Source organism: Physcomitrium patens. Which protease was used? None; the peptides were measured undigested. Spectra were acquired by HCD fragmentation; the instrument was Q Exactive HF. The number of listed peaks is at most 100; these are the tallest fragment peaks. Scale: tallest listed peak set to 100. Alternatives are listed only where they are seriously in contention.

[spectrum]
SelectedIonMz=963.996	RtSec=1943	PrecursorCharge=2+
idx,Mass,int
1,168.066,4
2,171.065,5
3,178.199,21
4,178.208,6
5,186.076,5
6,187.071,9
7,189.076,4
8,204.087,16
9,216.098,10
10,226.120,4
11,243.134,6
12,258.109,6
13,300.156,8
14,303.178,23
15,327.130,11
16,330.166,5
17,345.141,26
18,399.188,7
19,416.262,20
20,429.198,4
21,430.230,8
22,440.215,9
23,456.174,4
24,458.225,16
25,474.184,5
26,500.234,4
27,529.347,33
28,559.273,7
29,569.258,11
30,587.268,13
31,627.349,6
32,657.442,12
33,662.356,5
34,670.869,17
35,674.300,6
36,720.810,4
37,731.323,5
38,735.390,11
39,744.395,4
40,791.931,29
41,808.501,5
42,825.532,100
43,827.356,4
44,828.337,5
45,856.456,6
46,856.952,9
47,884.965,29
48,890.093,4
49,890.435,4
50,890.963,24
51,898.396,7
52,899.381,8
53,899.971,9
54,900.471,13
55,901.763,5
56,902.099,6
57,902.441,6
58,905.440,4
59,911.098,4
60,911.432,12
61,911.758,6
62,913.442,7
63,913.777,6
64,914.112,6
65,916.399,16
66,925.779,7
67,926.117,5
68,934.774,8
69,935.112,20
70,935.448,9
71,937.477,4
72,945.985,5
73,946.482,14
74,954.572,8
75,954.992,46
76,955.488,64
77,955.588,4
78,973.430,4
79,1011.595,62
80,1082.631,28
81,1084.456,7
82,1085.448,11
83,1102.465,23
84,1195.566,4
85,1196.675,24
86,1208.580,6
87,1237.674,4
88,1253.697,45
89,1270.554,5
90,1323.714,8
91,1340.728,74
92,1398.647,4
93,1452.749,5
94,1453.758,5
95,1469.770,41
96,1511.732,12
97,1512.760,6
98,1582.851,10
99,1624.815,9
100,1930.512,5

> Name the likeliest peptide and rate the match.
SAGELESGNAGEPAKLIRQ, 0.99

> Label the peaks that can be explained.
int(GE) at 187.071, b3 at 216.098, int(EL) at 243.134, int(AGE) at 258.109, int(GEL) at 300.156, y2 at 303.178, b4-H2O at 327.130, int(LES) at 330.166, b4 at 345.141, y3 at 416.262, int(GELE) at 429.198, a5 at 430.230, b5-H2O at 440.215, b5 at 458.225, y4 at 529.347, a6 at 559.273, b6-H2O at 569.258, b6 at 587.268, y12++ at 627.349, y5 at 657.442, y13-NH3++ at 662.356, y13++ at 670.869, b7 at 674.300, b8 at 731.323, y14++ at 735.390, y15++ at 791.931, y7-NH3 at 808.501, y7 at 825.532, b9-H2O at 827.356, b9-NH3 at 828.337, y16++ at 856.456, y16++ 13C at 856.952, y17++ at 884.965, b18++ at 890.963, b10-H2O at 898.396, b10-NH3 at 899.381, b10 at 916.399, y8 at 954.572, parent-H2O++ at 954.992, parent-NH3++ at 955.488, b11 at 973.430, y9 at 1011.595, y10 at 1082.631, b12-H2O at 1084.456, b12-NH3 at 1085.448, b12 at 1102.465, y11 at 1196.675, y12 at 1253.697, b14 at 1270.554, y13-NH3 at 1323.714, y13 at 1340.728, b15 at 1398.647, y14-NH3 at 1452.749, y14-NH3 13C at 1453.758, y14 at 1469.770, b16 at 1511.732, y15 at 1582.851, b17 at 1624.815

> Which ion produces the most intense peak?
It is y7 at m/z 825.532: the last 7 residues (PAKLIRQ), charge 1+.

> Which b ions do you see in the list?
b3, b4, b5, b6, b7, b8, b10, b11, b12, b14, b15, b16, b17 and b18.

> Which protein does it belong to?
Ribulose bisphosphate carboxylase/oxygenase activase, chloroplastic (LOC112290569, A9RES5), residues 189 to 207 (not unique: other genes encoding it, 4).

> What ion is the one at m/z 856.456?
It is y16++ at m/z 856.456: the last 16 residues (ELESGNAGEPAKLIRQ), charge 2+.